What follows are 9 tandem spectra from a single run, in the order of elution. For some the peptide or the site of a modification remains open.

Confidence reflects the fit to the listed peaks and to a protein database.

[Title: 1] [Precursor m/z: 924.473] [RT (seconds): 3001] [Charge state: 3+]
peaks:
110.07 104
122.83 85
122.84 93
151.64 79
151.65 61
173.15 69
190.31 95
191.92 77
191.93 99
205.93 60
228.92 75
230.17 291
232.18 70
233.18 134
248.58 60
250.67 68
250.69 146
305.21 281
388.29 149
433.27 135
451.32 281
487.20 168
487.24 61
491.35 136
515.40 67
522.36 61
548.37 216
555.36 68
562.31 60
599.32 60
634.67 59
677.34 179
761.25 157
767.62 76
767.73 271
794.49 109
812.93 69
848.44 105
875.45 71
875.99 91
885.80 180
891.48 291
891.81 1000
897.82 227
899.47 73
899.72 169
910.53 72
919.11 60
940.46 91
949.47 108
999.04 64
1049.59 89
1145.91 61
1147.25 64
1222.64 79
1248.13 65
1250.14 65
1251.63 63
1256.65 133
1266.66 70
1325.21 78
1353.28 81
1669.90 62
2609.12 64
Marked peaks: 305.21 whole tag, 433.27 b1, 451.32 y1, 562.31 b2, 677.34 b3, 794.49 y4, 812.93 b9²⁺, 848.44 b10²⁺, 891.81 p-H3PO4³⁺, 940.46 b12-H3PO4²⁺, 999.04 y13-H3PO4²⁺
Suggested sequence: (tmtpro)-QEDSGQNEK(tmtpro)AS(ph)DLETK(tmtpro) (confidence 0.75); (tmtpro)-QEDSGQNEK(tmtpro)ASDLET(ph)K(tmtpro) (confidence 0.10)
The site of the modification is ambiguous.
From protein: Coilin (Coil, Q5SU73)
Species: Mus musculus

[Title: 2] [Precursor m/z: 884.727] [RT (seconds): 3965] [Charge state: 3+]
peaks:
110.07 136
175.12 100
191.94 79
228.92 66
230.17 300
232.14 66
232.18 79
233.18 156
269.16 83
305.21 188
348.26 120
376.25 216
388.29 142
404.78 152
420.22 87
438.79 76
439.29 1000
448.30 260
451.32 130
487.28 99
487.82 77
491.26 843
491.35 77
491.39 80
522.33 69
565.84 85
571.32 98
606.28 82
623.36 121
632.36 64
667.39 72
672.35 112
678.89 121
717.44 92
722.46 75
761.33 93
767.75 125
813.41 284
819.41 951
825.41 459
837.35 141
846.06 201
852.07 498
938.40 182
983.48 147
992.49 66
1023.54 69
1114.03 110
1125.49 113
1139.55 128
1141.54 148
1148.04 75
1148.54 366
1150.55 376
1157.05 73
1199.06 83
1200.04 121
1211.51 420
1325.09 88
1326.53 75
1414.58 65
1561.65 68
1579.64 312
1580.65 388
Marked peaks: 175.12 y1, 232.14 y2, 305.21 whole tag, 348.26 a1, 376.25 b1, 404.78 b2²⁺, 420.22 y4, 439.29 b3-H3PO4²⁺, 487.82 b4-H3PO4²⁺, 491.26 y5, 571.32 b5-H3PO4²⁺, 606.28 y6, 672.35 b7-H3PO4²⁺, 837.35 y8, 852.07 p-H3PO4³⁺, 938.40 y9, 1211.51 y11, 1326.53 y12, 1579.64 y15-H3PO4, 1580.65 y15-H3PO4 isotope
Suggested sequence: (tmtpro)-AK(tmtpro)S(ph)PS(ph)SDSWTC(cam)ADASTGR (confidence 0.90); (tmtpro)-AK(tmtpro)S(ph)PSS(ph)DSWTC(cam)ADASTGR (confidence 0.10)
The site of the modification is ambiguous.
Modifications: a TMTpro tag on the N-terminus, a TMTpro tag on K2, phosphorylation on S3, phosphorylation on S5 and carbamidomethylation on C11
From protein: ADP-ribosylation factor GTPase-activating protein 1 (Arfgap1, Q9EPJ9)
Species: Mus musculus

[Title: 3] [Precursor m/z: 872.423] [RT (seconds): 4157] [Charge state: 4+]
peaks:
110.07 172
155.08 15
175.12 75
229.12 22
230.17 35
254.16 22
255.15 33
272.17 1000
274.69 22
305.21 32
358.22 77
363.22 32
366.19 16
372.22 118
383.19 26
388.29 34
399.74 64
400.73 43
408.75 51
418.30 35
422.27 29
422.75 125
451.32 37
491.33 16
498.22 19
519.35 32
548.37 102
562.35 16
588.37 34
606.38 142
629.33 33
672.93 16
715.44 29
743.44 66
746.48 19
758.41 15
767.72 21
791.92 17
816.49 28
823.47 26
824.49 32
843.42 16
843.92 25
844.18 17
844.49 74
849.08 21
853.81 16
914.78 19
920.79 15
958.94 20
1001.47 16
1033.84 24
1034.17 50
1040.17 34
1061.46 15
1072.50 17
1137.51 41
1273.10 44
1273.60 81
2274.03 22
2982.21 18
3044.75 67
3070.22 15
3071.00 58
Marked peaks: 110.07 immonium H, 155.08 internal-PG, 175.12 y1, 229.12 internal-LD, 254.16 y2-H2O, 255.15 y2-NH3, 272.17 y2, 305.21 whole tag, 363.22 b4-H2O²⁺, 372.22 b4²⁺, 383.19 internal-PGLD, 418.30 b1, 422.75 b5²⁺, 498.22 internal-PGLDD, 519.35 b2, 562.35 internal-EK(tmtpro), 588.37 b3-H2O, 606.38 b3, 629.33 y5, 715.44 a4, 743.44 b4, 816.49 a5, 844.49 b5, 1072.50 b23³⁺, 1273.10 y20-H3PO4²⁺, 1273.60 y20-H3PO4²⁺ isotope
Suggested sequence: (tmtpro)-LTSHTPGLDDEK(tmtpro)EAS(ph)ENETDIEDPR (confidence 0.60); (tmtpro)-LTSHTPGLDDEK(tmtpro)EASENET(ph)DIEDPR (confidence 0.30)
The site of the modification is ambiguous.
From protein: Nesprin-2 (Syne2, Q6ZWQ0)
Species: Mus musculus

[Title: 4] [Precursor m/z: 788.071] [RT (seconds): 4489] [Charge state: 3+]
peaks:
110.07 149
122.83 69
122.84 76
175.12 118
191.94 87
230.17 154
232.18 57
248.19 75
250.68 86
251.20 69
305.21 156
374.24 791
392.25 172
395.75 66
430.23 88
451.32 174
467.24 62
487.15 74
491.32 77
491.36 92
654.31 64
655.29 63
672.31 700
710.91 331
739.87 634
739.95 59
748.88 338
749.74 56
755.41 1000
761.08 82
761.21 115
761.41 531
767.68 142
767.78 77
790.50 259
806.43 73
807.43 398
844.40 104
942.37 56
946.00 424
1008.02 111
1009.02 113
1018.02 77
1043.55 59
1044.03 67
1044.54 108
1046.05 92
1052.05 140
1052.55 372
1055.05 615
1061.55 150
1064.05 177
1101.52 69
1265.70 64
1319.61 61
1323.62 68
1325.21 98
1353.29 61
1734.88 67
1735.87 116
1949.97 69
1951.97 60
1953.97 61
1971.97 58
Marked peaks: 305.21 whole tag, 395.75 y4²⁺, 451.32 y1, 710.91 y9²⁺, 755.41 p-H3PO4³⁺, 790.50 y4, 844.40 b5-H3PO4, 942.37 b5, 946.00 y13²⁺
Suggested sequence: (tmtpro)-S(ph)PEEDQQAFRPLEK(tmtpro) (confidence 0.90)
Modifications: a TMTpro tag on the N-terminus, phosphorylation on S1 and a TMTpro tag on K14
From protein: Nestin (Nes, Q6P5H2)
Species: Mus musculus

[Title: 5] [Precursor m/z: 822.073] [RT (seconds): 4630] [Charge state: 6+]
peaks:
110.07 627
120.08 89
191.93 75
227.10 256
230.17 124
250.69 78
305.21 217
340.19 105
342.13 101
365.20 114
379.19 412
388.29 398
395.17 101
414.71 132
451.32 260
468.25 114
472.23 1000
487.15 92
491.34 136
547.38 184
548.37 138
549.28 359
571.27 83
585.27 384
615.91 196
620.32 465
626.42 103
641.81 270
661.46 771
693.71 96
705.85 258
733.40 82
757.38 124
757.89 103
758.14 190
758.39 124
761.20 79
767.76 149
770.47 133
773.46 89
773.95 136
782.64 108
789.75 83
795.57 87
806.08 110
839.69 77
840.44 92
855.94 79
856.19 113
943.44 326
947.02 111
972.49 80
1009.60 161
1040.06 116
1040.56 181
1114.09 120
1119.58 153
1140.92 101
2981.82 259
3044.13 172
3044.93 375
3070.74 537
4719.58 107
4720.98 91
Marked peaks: 110.07 immonium H, 120.08 immonium F, 227.10 internal-PE, 305.21 whole tag, 340.19 internal-PEI, 342.13 internal-DPE, 379.19 b4²⁺, 395.17 internal-DAHA, 414.71 b5²⁺, 451.32 y1, 468.25 internal-PEIQ, 472.23 b6²⁺, 547.38 y4²⁺, 549.28 b2, 585.27 b8²⁺, 615.91 y5²⁺, 620.32 b3, 641.81 b9²⁺, 661.46 y3, 705.85 b10²⁺, 757.38 b4, 773.46 y8²⁺, 943.44 b6, 947.02 y11-H3PO4²⁺, 1040.06 y13-H3PO4²⁺, 1040.56 y13-H3PO4²⁺ isotope
Suggested sequence: (tmtpro)-EDAHADPEIQPM(ox)K(tmtpro)EDDGTFGEYS(ph)DAEDHK(tmtpro)PLK(tmtpro) (confidence 0.80); (tmtpro)-EDAHADPEIQPM(ox)K(tmtpro)EDDGTFGEY(ph)SDAEDHK(tmtpro)PLK(tmtpro) (confidence 0.05)
The site of the modification is ambiguous.
From protein: Neuronal cell adhesion molecule (Nrcam, Q810U4)
Species: Mus musculus

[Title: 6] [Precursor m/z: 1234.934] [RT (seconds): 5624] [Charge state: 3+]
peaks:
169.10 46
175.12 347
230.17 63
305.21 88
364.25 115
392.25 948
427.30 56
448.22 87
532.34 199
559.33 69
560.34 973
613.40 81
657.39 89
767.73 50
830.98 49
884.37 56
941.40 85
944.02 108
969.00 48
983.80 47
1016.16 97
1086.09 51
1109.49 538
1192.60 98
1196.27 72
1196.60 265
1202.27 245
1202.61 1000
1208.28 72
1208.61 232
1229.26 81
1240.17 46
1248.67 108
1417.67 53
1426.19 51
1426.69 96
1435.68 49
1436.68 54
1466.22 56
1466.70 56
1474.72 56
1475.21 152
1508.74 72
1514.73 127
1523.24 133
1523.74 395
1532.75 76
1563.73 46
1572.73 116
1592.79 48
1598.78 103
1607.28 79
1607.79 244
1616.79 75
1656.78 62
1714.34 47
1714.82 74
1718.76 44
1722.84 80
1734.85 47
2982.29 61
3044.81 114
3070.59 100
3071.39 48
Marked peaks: 169.10 internal-PA, 175.12 y1, 305.21 whole tag, 364.25 a1, 392.25 b1, 448.22 y4, 532.34 a3, 560.34 b3, 657.39 b4, 830.98 b14²⁺, 884.37 y8, 941.40 y9, 944.02 b16²⁺, 1109.49 y11, 1202.27 p-H3PO4³⁺, 1202.61 p-H3PO4³⁺ isotope, 1229.26 p-NH3³⁺, 1248.67 b23-H3PO4²⁺, 1426.19 y29-H3PO4²⁺, 1426.69 y29-H3PO4²⁺ isotope, 1474.72 y30-H3PO4²⁺, 1523.24 y31-H3PO4²⁺, 1523.74 y31-H3PO4²⁺ isotope, 1607.28 y33-H3PO4²⁺, 1607.79 y33-H3PO4²⁺ isotope, 1718.76 y18-H3PO4
Suggested sequence: (tmtpro)-SPAPPPPAVFPAARPEPGEGLSS(ph)PAGGSYETGDR (confidence 0.85); (tmtpro)-SPAPPPPAVFPAARPEPGEGLS(ph)SPAGGSYETGDR (confidence 0.05)
The site of the modification is ambiguous.
Modifications: a TMTpro tag on the N-terminus and phosphorylation on S23
From protein: Myocyte-specific enhancer factor 2D (Mef2d, Q63943)
Species: Mus musculus

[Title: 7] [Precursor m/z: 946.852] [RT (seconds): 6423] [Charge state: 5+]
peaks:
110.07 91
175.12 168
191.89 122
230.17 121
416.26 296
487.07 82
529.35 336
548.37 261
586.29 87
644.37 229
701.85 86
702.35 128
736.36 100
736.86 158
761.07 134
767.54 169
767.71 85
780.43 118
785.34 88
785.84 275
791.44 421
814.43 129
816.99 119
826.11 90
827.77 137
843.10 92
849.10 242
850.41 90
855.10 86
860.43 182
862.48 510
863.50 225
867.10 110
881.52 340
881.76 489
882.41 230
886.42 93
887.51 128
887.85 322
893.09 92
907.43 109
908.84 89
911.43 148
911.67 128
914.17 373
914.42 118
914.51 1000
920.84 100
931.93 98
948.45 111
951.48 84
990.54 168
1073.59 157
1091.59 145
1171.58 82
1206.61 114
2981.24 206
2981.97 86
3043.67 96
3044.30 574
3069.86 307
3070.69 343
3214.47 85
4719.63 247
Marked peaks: 110.07 immonium H, 175.12 y1, 416.26 y4, 529.35 y5, 644.37 y6, 791.44 y7, 814.43 b9-H3PO4²⁺, 862.48 y8, 951.48 b6-H3PO4, 990.54 y9, 1091.59 y10, 1206.61 y11
Suggested sequence: (tmtpro)-DTLM(ox)TS(ph)K(tmtpro)EDIRDNVIHYDDEGGGEEDTQAFDIGALR (confidence 0.30); (tmtpro)-DT(ph)LM(ox)TSK(tmtpro)EDIRDNVIHYDDEGGGEEDTQAFDIGALR (confidence 0.30); (tmtpro)-DTLM(ox)T(ph)SK(tmtpro)EDIRDNVIHYDDEGGGEEDTQAFDIGALR (confidence 0.25)
The site of the modification is ambiguous.
From protein: Cadherin-12 (Cdh12, Q5RJH3)
Species: Mus musculus

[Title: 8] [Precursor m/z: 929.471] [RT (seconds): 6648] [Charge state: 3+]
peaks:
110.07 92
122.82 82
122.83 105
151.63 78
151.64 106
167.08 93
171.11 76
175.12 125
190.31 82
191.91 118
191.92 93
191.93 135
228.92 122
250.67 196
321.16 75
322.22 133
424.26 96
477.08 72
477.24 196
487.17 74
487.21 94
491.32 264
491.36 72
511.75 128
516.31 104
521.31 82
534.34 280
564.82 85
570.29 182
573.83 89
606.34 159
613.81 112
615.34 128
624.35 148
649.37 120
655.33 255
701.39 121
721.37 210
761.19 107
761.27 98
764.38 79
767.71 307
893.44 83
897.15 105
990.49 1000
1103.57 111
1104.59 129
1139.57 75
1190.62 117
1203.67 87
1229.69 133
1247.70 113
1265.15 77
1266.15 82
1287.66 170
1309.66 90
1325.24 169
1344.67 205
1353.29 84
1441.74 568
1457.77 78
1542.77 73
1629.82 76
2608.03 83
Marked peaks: 175.12 y1, 322.22 b3-H3PO4²⁺, 477.24 b5-H2O²⁺, 534.34 y4, 570.29 b7-H2O²⁺, 573.83 b8-H3PO4²⁺, 613.81 b8-H2O²⁺, 624.35 b9-H3PO4²⁺, 649.37 y5, 701.39 b11-H3PO4²⁺, 721.37 y13²⁺, 764.38 y6, 893.44 y7, 990.49 y8, 1103.57 y9, 1139.57 b7-H2O, 1190.62 y10, 1247.70 b9-H3PO4, 1287.66 y11, 1344.67 y12, 1441.74 y13, 1542.77 y14, 1629.82 y15
Suggested sequence: (tmtpro)-RIS(ph)ETSVSTPGPSLPEDDVFLR (confidence 0.85); (tmtpro)-RISETS(ph)VSTPGPSLPEDDVFLR (confidence 0.05); (tmtpro)-RISET(ph)SVSTPGPSLPEDDVFLR (confidence 0.05)
The site of the modification is ambiguous.
Modifications: a TMTpro tag on the N-terminus and phosphorylation on S3
From protein: Protein Shroom1 (Shroom1, Q5SX79)
Species: Mus musculus

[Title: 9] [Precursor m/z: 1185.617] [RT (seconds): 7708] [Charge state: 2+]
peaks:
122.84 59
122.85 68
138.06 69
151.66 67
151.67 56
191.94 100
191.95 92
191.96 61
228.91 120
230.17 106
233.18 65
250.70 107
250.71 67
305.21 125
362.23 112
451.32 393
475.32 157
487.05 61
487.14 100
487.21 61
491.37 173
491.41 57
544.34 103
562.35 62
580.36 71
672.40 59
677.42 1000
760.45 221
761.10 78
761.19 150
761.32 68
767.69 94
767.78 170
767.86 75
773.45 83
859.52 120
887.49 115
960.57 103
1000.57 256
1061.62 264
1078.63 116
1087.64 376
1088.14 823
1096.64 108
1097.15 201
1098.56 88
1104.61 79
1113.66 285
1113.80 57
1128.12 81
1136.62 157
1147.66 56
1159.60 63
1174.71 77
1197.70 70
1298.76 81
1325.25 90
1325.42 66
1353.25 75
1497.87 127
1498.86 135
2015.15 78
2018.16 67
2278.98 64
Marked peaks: 305.21 whole tag, 362.23 b1, 451.32 y1, 475.32 b2, 544.34 b3-H3PO4, 562.35 y2-H2O, 580.36 y2, 672.40 b4-H3PO4, 677.42 y3, 760.45 y4-H3PO4, 773.45 b5-H3PO4, 859.52 y5-H3PO4, 887.49 b6-H3PO4, 960.57 y6-H3PO4, 1000.57 b7-H3PO4, 1061.62 y7-H3PO4, 1098.56 b7, 1113.66 b8-H3PO4, 1136.62 p-H3PO4²⁺, 1159.60 y7, 1174.71 y8-H3PO4
Suggested sequence: (tmtpro)-GIS(ph)QTNLITTVT(ph)PEK(tmtpro) (confidence 0.55); (tmtpro)-GISQT(ph)NLITTVT(ph)PEK(tmtpro) (confidence 0.45)
The site of the modification is ambiguous.

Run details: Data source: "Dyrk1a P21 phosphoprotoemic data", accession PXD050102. The sample originates from Mus musculus. The sample: material: whole brain; time: postnatal day 21; extract: phosphopeptide immunoaffinity enrichment. For digestion, trypsin was used. Spectra from Orbitrap Fusion, fragmentation method HCD.